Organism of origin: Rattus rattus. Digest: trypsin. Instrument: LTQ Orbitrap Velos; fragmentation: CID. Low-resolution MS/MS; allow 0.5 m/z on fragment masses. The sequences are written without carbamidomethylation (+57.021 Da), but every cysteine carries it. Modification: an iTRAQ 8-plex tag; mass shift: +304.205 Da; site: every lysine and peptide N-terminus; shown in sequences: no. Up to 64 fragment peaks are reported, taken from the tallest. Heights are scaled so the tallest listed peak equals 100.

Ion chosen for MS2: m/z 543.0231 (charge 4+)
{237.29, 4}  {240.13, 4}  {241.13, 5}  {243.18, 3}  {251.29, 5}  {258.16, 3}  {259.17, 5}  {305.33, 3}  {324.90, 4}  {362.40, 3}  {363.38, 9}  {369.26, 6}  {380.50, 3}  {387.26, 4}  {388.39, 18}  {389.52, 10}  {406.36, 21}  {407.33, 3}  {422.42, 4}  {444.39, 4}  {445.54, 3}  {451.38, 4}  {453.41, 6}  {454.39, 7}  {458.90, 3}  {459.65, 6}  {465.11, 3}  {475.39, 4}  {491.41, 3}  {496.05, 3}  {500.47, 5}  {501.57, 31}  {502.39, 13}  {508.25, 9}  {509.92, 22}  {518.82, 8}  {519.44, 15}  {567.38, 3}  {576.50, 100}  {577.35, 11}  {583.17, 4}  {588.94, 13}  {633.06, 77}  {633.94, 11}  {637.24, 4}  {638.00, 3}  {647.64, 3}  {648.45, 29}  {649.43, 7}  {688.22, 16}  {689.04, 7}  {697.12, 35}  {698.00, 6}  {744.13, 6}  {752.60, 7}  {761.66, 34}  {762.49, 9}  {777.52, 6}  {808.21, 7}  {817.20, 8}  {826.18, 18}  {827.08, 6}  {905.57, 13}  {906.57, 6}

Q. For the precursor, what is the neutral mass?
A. 2168.063 Da, found by subtracting 1.00728 from the m/z and multiplying the difference by 4.

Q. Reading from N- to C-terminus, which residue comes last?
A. R, arginine.

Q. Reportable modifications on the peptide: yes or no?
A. No, nothing to report.

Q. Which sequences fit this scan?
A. TIEEQLDEEHLESHR (99%)

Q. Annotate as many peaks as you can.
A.
454.39 → y7^2+
518.82 → y8^2+
576.50 → y9^2+
633.06 → y10^2+
697.12 → y11^2+
761.66 → y12^2+
508.25 → y12^3+
826.18 → y13^2+
588.94 → y14^3+
406.36 → b1
519.44 → b2
648.45 → b3
777.52 → b4
905.57 → b5
491.41 → a2
509.92 → y8-H2O^2+ or b6^2+
407.33 → b1 iso1
649.43 → b3 iso1
906.57 → b5 iso1

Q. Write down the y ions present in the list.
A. y7, y8, y9, y10, y11, y12, y13 and y14.

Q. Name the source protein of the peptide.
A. A-kinase anchor protein 2 (Akap2, Q5U301, Rattus norvegicus), residues 249 to 263 (shared; other genes: 2).

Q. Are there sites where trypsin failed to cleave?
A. No.

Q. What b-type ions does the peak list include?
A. b1, b2, b3, b4 and b5.